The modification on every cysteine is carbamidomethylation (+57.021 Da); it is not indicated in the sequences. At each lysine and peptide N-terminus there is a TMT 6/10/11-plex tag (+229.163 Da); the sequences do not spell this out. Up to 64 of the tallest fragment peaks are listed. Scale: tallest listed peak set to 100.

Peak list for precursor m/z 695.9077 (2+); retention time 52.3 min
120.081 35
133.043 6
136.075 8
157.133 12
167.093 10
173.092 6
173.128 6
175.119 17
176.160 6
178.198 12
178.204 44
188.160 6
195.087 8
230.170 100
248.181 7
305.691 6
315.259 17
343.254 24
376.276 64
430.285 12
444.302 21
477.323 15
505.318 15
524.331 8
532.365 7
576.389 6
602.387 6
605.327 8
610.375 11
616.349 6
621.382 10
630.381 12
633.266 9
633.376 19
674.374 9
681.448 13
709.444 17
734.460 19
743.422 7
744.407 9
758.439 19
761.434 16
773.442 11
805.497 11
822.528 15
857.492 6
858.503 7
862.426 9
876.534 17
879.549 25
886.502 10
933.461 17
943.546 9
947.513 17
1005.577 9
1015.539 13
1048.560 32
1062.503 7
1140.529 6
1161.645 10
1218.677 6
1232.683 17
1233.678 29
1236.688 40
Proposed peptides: {"LTWQQEK": "almost certain"}
Chemical formula: C58[13C]8H105N13[15N]2O17 | Monoisotopic mass: 1389.8022 Da | Precursor mass error: -1.0 ppm | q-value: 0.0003 | Observed mass: 1389.801 Da | Order taken from the database: none
Fragment assignments:
230.170 cleaved tag
315.259 a1
343.254 b1
376.276 y1
444.302 b2
505.318 y2
602.387 a3
616.349 y3-17
630.381 b3
633.376 y3
743.422 y4-18
744.407 y4-17
758.439 b4
761.434 y4
858.503 a5
886.502 b5
947.513 y5
1015.539 b6
1048.560 y6

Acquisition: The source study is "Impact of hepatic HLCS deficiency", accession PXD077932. The sample analysed here came from Mus musculus. Sample details: run type: fraction series; material: liver; genotype: Hlcs floxed; time: 24 h fasted; tmt mix: eGFP-injected control and iCre-injected Hlcs liver knockout; fraction: 10. The proteins were cleaved with trypsin. Instrument and fragmentation method: Orbitrap Fusion Lumos, HCD.